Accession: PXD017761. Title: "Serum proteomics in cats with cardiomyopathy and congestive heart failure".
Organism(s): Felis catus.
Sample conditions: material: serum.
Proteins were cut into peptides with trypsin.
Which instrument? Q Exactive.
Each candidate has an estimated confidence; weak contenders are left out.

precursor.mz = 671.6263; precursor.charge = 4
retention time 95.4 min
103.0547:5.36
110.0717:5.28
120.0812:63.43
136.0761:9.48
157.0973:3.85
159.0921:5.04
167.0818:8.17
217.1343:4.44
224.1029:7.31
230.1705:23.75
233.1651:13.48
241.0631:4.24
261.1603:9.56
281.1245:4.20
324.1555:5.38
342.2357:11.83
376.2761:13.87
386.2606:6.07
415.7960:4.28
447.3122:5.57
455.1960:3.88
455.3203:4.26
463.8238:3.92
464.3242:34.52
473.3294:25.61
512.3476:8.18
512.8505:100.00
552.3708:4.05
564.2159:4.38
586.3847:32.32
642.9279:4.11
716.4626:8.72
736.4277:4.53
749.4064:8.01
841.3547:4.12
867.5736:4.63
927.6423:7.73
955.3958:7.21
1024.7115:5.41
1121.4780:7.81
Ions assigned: Imm-F at 120.08 | cleaved tag at 230.17 | IF-CO internal at 233.17 | IF internal at 261.16 | PPE internal at 324.16 | y5 3+ at 342.24 | y1 at 376.28 | y3 2+ at 415.80 | y2-H2O at 455.32 | y4 2+ at 464.32 | y2 at 473.33 | y5 2+ at 512.85 | PPK(tmt) internal at 552.37 | y6 2+ at 586.38 | y7 2+ at 642.93 | y8 2+ at 716.46 | b7 at 841.35 | y4 at 927.64 | b9 at 955.40 | b11-H2O at 1121.48
First choice: C(cam)PPPEM(ox)LGGPSIFIFPPK(tmt)PK(tmt) (prob. 80%); C(cam)PP(ox)PEMLGGPSIFIFPPK(tmt)PK(tmt) (prob. 5%); C(cam)PPP(ox)EMLGGPSIFIFPPK(tmt)PK(tmt) (prob. 5%)
The fragments leave the site open.
Measured neutral mass: 2682.476 Da